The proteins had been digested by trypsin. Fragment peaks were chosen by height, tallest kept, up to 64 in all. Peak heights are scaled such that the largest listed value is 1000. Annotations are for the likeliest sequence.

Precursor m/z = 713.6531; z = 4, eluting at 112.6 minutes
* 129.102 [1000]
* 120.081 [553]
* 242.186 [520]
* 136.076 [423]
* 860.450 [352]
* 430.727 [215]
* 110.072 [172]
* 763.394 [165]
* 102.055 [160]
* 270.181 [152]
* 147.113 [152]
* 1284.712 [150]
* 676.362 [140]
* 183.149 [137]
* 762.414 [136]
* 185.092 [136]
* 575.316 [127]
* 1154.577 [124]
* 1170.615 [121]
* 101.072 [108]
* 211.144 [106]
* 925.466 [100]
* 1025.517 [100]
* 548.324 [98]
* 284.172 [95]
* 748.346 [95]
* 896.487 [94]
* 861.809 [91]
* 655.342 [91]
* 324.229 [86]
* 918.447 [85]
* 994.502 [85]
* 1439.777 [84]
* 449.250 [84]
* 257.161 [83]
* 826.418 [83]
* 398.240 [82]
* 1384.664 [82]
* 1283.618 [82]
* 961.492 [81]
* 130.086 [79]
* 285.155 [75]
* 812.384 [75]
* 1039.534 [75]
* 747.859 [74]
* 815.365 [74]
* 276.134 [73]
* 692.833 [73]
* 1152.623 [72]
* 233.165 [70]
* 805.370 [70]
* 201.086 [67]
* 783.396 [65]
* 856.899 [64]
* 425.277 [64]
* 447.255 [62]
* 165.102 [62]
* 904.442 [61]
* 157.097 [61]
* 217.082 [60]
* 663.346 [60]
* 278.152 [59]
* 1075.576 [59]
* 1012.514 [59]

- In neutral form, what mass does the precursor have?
  The expression (m/z − 1.00728) × 4 evaluates to 2850.583 Da.

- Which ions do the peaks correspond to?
  147.113 → y1
447.255 → y5
575.316 → y7
676.362 → y8
763.394 → y9
860.450 → y10
430.727 → y10^2+
961.492 → y11
1284.712 → y14
157.097 → b1
270.181 → b2
398.240 → b3
1152.623 → b9
1439.777 → b12
130.086 → y1-17
655.342 → b11-17^2+
129.102 → a1
242.186 → a2
183.149 → internal-PI-28
185.092 → internal-PS
211.144 → internal-PI
285.155 → internal-GAGV
324.229 → internal-PIL
425.277 → internal-PILT
101.072 → imm Q
102.055 → imm E

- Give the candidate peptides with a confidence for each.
  [+57.0215]-VIQLNREELSSLKPILTPSTGAGVGSK (85%)

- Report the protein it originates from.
  Collagen alpha-3(VI) chain (Col6a3, E9PWQ3), residues 1202 to 1228.

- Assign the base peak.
  You are looking at a1 at m/z 129.102, which corresponds to the first residue (V), charge 1+, minus CO.

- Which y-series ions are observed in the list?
  y1, y5, y7, y8, y9, y10, y11 and y14.

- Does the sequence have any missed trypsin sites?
  Missed cleavage count: 1; located after R6.